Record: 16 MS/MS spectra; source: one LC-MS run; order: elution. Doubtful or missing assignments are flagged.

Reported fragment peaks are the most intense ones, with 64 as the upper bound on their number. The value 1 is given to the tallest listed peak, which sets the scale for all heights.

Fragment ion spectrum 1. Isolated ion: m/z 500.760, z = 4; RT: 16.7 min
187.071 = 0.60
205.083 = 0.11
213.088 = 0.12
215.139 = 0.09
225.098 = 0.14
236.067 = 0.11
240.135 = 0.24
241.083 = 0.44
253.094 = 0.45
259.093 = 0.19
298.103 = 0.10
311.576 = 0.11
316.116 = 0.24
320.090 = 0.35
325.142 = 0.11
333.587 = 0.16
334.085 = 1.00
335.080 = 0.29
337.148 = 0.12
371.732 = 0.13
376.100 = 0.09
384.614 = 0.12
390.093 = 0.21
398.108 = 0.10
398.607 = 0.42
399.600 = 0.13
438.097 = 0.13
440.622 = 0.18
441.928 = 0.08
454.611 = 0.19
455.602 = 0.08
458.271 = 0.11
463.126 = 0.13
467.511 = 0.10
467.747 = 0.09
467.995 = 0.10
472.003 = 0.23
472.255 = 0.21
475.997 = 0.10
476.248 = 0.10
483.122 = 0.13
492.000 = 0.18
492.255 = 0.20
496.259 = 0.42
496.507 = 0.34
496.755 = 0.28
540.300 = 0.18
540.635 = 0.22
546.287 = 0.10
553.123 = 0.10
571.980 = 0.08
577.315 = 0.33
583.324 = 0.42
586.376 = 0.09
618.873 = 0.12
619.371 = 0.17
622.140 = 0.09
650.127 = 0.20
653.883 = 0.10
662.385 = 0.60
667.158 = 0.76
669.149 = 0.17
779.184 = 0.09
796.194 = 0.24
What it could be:
#1 DHEGTHSTKRGHAKSRPV (confidence 90%)
Labelled peaks:
215.139 y2
458.271 y4
586.376 y5
618.873 y11++
662.385 y12++
441.928 y12+++
540.300 y15+++
583.324 y16+++
472.003 y17++++
253.094 b2
653.883 y12-NH3++
225.098 a2
496.259 precursor-H2O++++
496.507 precursor-NH3++++
472.255 y17++++ 13C
496.755 precursor-NH3++++ 13C
540.635 y15+++ 13C
619.371 y11++ 13C

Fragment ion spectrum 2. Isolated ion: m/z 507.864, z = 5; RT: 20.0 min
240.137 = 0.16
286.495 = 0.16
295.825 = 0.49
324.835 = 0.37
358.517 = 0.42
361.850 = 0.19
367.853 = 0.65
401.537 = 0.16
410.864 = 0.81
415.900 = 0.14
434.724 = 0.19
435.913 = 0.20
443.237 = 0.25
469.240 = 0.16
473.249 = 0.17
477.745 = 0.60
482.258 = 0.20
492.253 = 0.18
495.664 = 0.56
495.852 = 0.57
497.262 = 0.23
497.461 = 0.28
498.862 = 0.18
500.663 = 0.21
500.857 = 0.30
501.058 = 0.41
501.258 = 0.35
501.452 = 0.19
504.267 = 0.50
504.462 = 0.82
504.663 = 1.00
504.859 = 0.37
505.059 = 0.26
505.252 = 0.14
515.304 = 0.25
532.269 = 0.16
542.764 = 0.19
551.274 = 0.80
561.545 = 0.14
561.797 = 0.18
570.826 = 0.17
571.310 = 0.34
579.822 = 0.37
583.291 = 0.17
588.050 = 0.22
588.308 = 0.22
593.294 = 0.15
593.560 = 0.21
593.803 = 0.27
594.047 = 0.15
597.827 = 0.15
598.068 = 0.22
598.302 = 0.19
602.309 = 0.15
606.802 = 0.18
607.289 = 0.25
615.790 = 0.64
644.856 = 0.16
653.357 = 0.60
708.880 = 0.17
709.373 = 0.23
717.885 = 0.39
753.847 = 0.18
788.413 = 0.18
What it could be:
#1 RRRGETESEEFEKLKQKQQE (confidence 90%)
Labelled peaks:
532.269 y4
788.413 y6
515.304 y8++
579.822 y9++
653.357 y10++
435.913 y10+++
717.885 y11++
443.237 b7++
295.825 b7+++
324.835 b8+++
551.274 b9++
367.853 b9+++
615.790 b10++
410.864 b10+++
753.847 b12++
583.291 b14+++
570.826 y9-H2O++
571.310 y9-NH3++
644.856 y10-NH3++
708.880 y11-H2O++
709.373 y11-NH3++
434.724 b7-NH3++
477.745 b8-H2O++
542.764 b9-NH3++
504.267 precursor-H2O^5
504.462 precursor-NH3^5
504.663 precursor-NH3^5 13C
504.859 precursor-NH3^5 13C2
505.059 precursor-NH3^5 13C3

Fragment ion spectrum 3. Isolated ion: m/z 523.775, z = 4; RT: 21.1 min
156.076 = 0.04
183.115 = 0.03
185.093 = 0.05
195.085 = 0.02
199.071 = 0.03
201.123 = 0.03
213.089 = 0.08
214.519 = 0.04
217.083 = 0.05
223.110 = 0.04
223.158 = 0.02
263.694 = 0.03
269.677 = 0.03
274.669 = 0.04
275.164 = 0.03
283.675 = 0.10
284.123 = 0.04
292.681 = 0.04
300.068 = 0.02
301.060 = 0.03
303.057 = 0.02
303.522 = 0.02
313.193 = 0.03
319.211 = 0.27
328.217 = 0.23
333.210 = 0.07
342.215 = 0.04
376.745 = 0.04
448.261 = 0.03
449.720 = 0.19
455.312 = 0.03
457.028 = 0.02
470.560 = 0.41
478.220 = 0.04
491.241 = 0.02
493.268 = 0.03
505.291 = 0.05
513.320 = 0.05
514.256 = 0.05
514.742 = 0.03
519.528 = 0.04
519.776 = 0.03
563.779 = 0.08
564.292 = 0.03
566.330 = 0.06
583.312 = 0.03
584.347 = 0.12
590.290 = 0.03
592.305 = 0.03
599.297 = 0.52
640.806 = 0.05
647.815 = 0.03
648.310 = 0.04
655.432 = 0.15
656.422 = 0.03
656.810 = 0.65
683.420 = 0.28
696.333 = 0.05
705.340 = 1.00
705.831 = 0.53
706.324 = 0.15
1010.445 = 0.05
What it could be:
#1 EVRKAVPDAVESRYSRTE (confidence 90%)
Labelled peaks:
449.720 y7++
563.779 y9++
599.297 y10++
656.810 y11++
705.340 y12++
470.560 y12+++
513.320 b4
584.347 b5
292.681 b5++
683.420 b6
342.215 b6++
448.261 b8++
1010.445 y8-NH3
590.290 y10-H2O++
647.815 y11-H2O++
696.333 y12-H2O++
283.675 b5-H2O++
333.210 b6-H2O++
201.123 a2
519.528 precursor-NH3++++
185.093 int(PD-CO)
199.071 int(ES-H2O)
213.089 int(PD)
217.083 int(ES)
284.123 int(PDA)
455.312 int(VRKA)
519.776 precursor-NH3++++ 13C

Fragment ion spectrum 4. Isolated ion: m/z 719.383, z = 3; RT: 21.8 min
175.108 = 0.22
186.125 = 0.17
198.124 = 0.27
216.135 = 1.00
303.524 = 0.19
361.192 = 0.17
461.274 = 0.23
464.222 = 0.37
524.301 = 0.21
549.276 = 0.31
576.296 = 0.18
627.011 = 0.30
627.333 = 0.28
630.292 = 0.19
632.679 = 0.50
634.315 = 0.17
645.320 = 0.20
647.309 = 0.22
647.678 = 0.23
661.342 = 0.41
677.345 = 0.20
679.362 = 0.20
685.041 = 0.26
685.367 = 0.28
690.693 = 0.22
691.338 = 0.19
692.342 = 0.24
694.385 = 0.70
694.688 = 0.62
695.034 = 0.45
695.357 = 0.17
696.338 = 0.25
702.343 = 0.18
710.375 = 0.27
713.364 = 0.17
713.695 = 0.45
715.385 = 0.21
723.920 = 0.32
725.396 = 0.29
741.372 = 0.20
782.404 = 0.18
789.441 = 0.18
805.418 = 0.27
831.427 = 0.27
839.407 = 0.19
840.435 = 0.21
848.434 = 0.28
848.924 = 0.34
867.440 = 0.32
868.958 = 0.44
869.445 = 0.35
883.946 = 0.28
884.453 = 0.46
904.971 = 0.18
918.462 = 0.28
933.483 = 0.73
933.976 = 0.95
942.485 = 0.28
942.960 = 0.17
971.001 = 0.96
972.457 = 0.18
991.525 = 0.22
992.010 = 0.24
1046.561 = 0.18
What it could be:
#1 SKGFGGKYGIDKDKVDKSAVG (confidence 90%)
Labelled peaks:
175.108 y2
461.274 y5
576.296 y6
840.435 y16++
868.958 y17++
942.485 y18++
971.001 y19++
216.135 b2
677.345 b13++
848.434 b16++
991.525 b19++
933.483 y18-H2O++
933.976 y18-NH3++
198.124 b2-H2O
782.404 b15-NH3++
713.695 precursor-NH3+++

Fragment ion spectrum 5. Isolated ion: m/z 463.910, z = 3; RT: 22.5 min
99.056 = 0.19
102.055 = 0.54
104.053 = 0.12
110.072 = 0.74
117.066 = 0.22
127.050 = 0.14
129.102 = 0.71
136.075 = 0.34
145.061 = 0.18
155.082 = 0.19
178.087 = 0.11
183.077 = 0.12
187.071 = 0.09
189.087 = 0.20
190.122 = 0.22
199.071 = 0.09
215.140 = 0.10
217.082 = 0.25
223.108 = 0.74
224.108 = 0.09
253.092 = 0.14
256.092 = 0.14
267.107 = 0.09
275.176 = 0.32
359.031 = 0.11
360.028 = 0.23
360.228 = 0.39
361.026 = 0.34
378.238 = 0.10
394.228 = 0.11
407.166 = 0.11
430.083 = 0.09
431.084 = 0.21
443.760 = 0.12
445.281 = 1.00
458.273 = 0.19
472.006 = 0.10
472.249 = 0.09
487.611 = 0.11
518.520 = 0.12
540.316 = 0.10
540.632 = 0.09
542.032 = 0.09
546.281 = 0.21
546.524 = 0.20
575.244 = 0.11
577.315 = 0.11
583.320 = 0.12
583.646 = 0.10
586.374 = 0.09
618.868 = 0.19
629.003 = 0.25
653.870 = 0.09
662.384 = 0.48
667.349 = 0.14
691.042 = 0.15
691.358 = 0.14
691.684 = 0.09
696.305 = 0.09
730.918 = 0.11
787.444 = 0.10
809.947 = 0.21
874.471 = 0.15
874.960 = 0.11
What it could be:
#1 GSEMVVAGKLQDR (confidence 90%)
Labelled peaks:
787.444 y7
394.228 y7++
443.760 y8++
145.061 b2
127.050 b2-H2O
256.092 b3-H2O
117.066 a2
102.055 imm(E)
104.053 imm(M)

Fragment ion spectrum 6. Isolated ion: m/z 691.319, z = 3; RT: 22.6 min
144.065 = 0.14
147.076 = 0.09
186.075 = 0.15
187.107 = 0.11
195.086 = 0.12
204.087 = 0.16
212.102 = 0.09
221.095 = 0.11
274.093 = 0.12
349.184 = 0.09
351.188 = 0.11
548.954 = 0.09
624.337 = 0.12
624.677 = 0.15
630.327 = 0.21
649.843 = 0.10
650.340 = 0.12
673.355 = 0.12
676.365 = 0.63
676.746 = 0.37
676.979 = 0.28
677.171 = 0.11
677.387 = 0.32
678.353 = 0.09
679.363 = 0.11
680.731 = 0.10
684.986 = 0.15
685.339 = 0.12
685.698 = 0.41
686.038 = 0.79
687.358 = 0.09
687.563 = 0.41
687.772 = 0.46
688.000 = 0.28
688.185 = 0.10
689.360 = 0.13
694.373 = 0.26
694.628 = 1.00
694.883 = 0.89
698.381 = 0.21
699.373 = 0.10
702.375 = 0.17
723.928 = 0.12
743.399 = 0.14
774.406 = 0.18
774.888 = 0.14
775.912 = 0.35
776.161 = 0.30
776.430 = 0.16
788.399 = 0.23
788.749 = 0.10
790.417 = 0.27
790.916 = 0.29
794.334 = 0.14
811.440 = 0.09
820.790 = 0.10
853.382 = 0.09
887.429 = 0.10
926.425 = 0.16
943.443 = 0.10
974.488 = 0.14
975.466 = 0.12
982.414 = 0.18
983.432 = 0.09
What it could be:
#1 TSYNRGDSTFESKSYKMA (confidence 90%)
Labelled peaks:
221.095 y2
349.184 y3
943.443 y8
794.334 b7
982.414 b9
926.425 b16++
853.382 b15-H2O++
983.432 b17-NH3++

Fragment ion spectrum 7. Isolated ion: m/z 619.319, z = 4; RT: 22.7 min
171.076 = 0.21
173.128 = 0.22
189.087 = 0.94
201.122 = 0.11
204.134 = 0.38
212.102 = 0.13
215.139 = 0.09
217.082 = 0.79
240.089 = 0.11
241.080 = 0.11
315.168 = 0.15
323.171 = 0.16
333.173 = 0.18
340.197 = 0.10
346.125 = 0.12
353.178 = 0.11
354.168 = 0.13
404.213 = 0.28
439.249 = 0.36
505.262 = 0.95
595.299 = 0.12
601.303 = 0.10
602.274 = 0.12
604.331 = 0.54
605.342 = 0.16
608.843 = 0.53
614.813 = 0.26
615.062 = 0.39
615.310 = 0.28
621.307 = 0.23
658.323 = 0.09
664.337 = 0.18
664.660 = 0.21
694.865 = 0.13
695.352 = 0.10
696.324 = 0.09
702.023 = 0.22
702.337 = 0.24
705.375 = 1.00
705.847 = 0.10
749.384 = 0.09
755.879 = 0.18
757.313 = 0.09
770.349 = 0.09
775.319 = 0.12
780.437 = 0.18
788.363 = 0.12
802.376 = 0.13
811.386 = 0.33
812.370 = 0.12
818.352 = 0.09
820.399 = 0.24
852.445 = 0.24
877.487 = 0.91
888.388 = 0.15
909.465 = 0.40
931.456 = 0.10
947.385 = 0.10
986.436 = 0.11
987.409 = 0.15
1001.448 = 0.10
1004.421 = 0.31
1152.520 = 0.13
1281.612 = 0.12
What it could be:
#1 QEILESEEKGDPNKPSGFRSVK (confidence 90%)
Labelled peaks:
780.437 y7
877.487 y8
439.249 y8++
608.843 y11++
694.865 y13++
931.456 y17++
621.307 y17+++
664.337 y18+++
702.023 y19+++
241.080 b2-NH3
353.178 b3-H2O
354.168 b3-NH3
595.299 b5-H2O
811.386 b7-H2O
812.370 b7-NH3
614.813 precursor-H2O++++
615.062 precursor-NH3++++
315.168 int(EKG)
340.197 int(PNK)
615.310 precursor-NH3++++ 13C
Likely co-fragmented peptide: SEETKENEGFTVTAEGK [z=3] - y2 204.134, b2 217.082, b3 346.125, y4 404.213, y5 505.262, y6 604.331, y7 705.375, b7 818.352, y8 852.445, y9 909.465, b9 1004.421

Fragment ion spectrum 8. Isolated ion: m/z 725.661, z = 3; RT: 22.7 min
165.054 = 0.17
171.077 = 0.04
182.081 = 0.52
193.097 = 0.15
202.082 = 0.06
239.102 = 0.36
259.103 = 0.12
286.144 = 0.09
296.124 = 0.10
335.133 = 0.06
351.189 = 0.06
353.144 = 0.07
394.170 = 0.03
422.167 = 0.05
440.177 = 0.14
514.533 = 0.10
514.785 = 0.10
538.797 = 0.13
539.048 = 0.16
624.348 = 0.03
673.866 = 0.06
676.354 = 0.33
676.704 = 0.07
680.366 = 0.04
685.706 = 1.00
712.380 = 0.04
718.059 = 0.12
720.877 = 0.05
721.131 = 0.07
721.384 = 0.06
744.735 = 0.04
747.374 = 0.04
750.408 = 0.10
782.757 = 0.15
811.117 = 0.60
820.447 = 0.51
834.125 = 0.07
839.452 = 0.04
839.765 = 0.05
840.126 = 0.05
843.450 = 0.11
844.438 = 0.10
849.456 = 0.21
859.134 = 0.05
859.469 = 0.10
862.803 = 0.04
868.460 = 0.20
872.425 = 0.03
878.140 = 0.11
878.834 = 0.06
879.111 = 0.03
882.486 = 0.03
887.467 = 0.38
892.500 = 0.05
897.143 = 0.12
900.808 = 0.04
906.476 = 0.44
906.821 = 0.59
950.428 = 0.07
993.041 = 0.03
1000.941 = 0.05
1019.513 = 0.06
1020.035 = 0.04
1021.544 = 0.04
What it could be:
#1 SSTSYNRGDSTFESKSYKM (confidence 60%)
#2 anything else (confidence 40%)
Labelled peaks:
872.425 y7
950.428 y16++
1000.941 y17++

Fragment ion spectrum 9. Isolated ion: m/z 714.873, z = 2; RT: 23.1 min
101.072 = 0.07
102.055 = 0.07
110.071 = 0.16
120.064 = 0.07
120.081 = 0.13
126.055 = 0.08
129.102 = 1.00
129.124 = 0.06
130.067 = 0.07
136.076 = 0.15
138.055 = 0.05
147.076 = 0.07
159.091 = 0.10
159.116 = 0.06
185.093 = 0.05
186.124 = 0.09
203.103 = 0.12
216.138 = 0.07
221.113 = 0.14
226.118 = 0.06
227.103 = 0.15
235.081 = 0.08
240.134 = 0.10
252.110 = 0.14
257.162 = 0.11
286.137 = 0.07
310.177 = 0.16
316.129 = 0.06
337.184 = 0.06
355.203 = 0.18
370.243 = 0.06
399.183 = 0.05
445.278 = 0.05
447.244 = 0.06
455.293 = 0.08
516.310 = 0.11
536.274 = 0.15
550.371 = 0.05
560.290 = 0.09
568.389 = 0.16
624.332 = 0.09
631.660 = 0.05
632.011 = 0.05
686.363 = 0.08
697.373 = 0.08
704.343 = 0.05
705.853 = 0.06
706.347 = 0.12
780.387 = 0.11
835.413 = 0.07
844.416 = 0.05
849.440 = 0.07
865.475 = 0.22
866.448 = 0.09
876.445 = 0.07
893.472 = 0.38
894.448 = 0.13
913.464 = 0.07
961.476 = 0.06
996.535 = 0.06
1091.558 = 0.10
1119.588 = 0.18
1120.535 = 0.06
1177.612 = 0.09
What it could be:
#1 NHFRPAGLPEKY (confidence 99%)
Labelled peaks:
310.177 y2
536.274 y4
252.110 b2
399.183 b3
780.387 b7
893.472 b8
447.244 b8++
1119.588 b10
560.290 b10++
624.332 b11++
235.081 b2-NH3
876.445 b8-NH3
706.347 precursor-NH3++
226.118 int(PAG)
102.055 imm(E)
110.071 imm(H)
120.081 imm(F)
136.076 imm(Y)

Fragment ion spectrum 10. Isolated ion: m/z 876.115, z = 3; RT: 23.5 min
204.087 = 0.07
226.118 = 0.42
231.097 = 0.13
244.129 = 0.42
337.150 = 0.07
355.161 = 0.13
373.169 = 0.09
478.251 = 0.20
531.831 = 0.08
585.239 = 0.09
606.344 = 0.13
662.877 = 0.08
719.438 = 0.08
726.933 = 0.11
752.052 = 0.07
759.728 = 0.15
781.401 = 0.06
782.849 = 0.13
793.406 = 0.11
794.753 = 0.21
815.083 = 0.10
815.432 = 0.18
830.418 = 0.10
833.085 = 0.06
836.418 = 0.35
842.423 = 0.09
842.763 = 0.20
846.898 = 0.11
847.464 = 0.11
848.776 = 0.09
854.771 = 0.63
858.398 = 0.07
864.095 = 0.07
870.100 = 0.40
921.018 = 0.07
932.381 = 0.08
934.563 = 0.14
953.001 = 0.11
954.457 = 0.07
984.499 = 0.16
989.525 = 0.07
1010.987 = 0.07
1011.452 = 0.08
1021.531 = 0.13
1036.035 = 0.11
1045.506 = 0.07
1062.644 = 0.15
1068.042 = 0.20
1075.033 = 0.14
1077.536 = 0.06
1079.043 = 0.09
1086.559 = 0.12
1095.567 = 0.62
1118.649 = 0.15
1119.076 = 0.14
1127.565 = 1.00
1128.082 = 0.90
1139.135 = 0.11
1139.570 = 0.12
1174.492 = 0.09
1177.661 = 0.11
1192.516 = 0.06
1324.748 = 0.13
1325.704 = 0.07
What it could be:
#1 [Acetyl]-SDKPDM[Oxidation]AEIEKFDKSKLKKTET (confidence 95%)
Labelled peaks:
478.251 y4
606.344 y5
719.438 y6
934.563 y8
1062.644 y9
531.831 y9++
1177.661 y10
1324.748 y11
662.877 y11++
726.933 y12++
1021.531 y17++
1079.043 y18++
1127.565 y19++
794.753 y20+++
373.169 b3
932.381 b8
1174.492 b10
782.849 b13++
846.898 b14++
954.457 b16++
1010.987 b17++
1075.033 b18++
231.097 y2-H2O
1119.076 y19-NH3++
355.161 b3-H2O
870.100 precursor-H2O+++

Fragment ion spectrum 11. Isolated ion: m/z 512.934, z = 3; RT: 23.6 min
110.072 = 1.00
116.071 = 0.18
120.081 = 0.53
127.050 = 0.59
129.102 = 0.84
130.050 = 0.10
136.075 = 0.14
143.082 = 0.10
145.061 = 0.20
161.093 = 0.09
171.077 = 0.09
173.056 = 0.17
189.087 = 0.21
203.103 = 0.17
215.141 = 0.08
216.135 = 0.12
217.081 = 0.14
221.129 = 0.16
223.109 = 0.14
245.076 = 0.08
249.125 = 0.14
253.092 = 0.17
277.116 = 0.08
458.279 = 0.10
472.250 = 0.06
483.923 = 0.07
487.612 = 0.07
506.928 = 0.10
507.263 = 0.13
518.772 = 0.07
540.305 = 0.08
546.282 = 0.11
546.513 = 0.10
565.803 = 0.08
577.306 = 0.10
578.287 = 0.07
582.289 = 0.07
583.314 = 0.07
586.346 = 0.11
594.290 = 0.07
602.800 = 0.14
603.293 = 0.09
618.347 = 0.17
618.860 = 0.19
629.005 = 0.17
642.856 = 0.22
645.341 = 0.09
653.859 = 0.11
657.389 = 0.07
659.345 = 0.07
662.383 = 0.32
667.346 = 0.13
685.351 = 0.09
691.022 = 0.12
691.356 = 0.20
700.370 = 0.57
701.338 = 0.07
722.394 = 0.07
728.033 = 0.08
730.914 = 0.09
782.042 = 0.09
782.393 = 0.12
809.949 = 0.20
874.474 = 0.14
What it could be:
#1 HDNLRSLDRNLPS (confidence 90%)
Labelled peaks:
203.103 y2
642.856 y11++
700.370 y12++
253.092 b2
127.050 b2++
602.800 b10-NH3++
506.928 precursor-H2O+++
507.263 precursor-NH3+++
472.250 int(RSLD)
110.072 imm(H)

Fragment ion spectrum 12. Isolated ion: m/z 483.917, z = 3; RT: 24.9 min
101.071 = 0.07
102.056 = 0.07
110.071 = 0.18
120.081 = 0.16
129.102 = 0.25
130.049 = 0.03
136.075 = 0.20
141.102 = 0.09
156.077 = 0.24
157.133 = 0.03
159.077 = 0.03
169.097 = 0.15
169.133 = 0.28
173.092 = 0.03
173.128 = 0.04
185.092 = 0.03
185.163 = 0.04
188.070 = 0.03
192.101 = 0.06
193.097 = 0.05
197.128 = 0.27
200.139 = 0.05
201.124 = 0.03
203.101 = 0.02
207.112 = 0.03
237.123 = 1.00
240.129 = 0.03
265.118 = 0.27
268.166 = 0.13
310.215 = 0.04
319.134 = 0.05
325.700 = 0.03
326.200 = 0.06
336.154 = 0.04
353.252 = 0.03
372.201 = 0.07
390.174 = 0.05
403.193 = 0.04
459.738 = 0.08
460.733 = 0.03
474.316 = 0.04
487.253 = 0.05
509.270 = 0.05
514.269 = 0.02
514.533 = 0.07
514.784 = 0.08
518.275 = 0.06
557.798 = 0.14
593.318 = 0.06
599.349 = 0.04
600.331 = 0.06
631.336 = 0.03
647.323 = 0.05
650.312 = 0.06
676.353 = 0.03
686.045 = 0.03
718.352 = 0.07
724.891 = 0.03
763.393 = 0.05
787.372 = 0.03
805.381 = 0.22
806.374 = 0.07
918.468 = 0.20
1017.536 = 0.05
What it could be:
#1 TYAPVISAEKAYH (confidence 99%)
Labelled peaks:
156.077 y1
319.134 y2
390.174 y3
518.275 y4
647.323 y5
718.352 y6
805.381 y7
403.193 y7++
918.468 y8
459.738 y8++
1017.536 y9
509.270 y9++
557.798 y10++
372.201 y10+++
593.318 y11++
265.118 b2
336.154 b3
787.372 y7-H2O
514.269 b5-H2O
237.123 a2
141.102 int(AP-CO)
159.077 int(SA)
169.097 int(AP)
169.133 int(PV-CO)
173.128 int(IS-CO)
197.128 int(PV)
200.139 int(KA)
201.124 int(IS)
268.166 int(APV)
102.056 imm(E)
110.071 imm(H)
136.075 imm(Y)

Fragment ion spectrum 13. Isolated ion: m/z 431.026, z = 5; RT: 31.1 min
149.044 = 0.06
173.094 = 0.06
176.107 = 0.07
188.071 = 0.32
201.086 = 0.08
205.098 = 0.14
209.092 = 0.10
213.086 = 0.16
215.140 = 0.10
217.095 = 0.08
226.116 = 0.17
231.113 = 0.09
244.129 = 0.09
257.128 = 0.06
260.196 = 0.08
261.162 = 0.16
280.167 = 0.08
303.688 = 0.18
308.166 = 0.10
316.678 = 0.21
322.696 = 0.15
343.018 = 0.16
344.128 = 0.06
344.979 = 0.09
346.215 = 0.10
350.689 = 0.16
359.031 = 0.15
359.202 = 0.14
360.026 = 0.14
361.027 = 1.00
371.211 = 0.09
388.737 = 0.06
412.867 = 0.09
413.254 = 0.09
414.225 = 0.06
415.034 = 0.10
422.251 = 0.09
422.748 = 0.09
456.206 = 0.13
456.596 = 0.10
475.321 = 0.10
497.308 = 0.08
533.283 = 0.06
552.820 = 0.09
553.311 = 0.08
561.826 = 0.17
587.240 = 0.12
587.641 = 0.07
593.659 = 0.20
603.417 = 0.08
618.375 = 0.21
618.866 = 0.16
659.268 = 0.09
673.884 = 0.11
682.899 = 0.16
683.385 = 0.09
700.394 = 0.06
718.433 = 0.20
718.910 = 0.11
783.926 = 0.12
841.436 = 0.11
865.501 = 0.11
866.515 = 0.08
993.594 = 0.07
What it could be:
#1 [Acetyl]-SDKPDMAEIEKFDKSKLK (confidence 98%)
Labelled peaks:
260.196 y2
475.321 y4
603.417 y5
718.433 y6
865.501 y7
993.594 y8
497.308 y8++
561.826 y9++
618.375 y10++
682.899 y11++
783.926 y13++
841.436 y14++
593.659 y15+++
552.820 y9-H2O++
553.311 y9-NH3++
673.884 y11-H2O++
344.128 int(PDM)
456.206 int(DKPD)

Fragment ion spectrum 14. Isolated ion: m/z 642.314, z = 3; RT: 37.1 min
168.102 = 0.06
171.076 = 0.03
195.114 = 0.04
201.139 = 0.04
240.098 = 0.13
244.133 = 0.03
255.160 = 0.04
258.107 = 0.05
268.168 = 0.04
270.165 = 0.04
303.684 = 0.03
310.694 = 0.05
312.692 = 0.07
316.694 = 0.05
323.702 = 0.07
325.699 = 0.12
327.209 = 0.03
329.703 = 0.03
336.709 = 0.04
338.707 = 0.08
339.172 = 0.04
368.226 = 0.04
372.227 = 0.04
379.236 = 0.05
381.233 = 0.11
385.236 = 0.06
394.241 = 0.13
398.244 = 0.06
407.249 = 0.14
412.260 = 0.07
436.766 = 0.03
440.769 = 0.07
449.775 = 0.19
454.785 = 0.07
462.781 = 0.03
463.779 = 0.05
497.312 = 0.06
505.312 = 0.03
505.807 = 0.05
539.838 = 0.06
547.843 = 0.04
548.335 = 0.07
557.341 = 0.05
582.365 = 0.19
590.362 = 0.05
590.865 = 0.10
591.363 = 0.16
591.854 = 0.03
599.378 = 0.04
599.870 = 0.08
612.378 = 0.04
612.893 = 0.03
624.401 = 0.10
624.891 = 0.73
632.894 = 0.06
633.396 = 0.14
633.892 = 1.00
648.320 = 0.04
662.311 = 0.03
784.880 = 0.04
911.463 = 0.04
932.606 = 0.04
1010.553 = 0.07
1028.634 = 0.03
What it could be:
#1 [Acetyl]-AGSVADSDAVVKLDDGHLN (confidence 60%)
#2 anything else (confidence 40%)
Labelled peaks:
911.463 y8
784.880 y15++
171.076 b2
258.107 b3
240.098 b3-H2O
339.172 b4-H2O

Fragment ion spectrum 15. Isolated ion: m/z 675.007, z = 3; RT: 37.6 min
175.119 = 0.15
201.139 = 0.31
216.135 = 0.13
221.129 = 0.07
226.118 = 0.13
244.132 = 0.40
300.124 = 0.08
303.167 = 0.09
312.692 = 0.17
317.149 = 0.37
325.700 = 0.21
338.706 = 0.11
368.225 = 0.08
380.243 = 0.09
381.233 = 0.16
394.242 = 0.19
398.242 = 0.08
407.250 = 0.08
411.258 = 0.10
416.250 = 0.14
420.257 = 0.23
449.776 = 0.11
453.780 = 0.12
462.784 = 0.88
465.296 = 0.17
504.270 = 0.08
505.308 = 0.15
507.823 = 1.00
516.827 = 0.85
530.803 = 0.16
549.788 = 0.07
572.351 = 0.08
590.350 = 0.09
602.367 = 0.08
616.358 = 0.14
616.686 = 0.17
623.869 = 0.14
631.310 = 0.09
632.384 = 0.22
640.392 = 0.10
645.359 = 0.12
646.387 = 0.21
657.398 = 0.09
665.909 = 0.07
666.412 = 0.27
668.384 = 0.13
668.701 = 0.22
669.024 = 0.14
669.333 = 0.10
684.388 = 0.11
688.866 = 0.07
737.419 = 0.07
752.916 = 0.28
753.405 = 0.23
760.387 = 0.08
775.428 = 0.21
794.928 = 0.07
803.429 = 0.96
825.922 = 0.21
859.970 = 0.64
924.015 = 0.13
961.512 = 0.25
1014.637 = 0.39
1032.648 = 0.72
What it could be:
#1 [Acetyl]-SDKPDMAEIEKFDKSKL (confidence 60%)
#2 anything else (confidence 40%)
Labelled peaks:
590.350 y5
737.419 y6
825.922 y14++
572.351 y5-H2O
645.359 y11-H2O++
669.333 precursor-NH3+++
Likely co-fragmented peptide: SSKITHRIHWESASLLR [z=3] - y1 175.119, b3 303.167, b4 416.250, y6 646.387, y7 775.428, y8 961.512

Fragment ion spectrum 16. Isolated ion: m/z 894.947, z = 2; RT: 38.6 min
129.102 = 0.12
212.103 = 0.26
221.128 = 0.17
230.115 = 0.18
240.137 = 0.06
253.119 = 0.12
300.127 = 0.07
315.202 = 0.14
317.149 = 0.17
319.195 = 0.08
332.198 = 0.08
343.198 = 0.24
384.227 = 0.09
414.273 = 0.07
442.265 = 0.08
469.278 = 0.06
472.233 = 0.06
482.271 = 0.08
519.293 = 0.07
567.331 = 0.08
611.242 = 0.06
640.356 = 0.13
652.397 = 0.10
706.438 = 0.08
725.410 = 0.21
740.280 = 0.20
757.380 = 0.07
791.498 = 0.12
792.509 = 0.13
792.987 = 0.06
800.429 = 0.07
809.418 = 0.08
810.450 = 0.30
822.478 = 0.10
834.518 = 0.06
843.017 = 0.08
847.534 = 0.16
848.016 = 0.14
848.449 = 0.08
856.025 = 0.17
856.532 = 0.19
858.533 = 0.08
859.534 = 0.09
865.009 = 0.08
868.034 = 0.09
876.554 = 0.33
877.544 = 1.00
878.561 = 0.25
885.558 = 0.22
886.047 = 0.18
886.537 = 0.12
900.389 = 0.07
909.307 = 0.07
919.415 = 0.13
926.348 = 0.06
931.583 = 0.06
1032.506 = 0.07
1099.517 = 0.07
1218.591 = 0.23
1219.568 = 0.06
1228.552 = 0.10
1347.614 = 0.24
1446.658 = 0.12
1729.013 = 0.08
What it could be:
#1 ASALVEGEIAEEAAEKAT (confidence 90%)
Labelled peaks:
319.195 y3
1032.506 y10
1218.591 y12
1347.614 y13
230.115 b3
343.198 b4
442.265 b5
757.380 b8
212.103 b3-H2O
315.202 a4
414.273 a5

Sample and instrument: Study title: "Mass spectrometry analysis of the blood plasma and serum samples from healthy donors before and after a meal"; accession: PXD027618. The sample comes from Homo sapiens. Serum mixed with guanidine hydrochloride; peptides separated from proteins by 10 kDa ultrafiltration; desalted on C18 SPE; nano-LC-MS/MS on Q Exactive HF, label-free. Sample conditions: material: blood serum; clinical group: healthy; extract: endogenous peptides (below 10 kDa ultrafiltrate, C18 desalted). Digestion protocol: none (no protease). The instrument used was Q Exactive HF.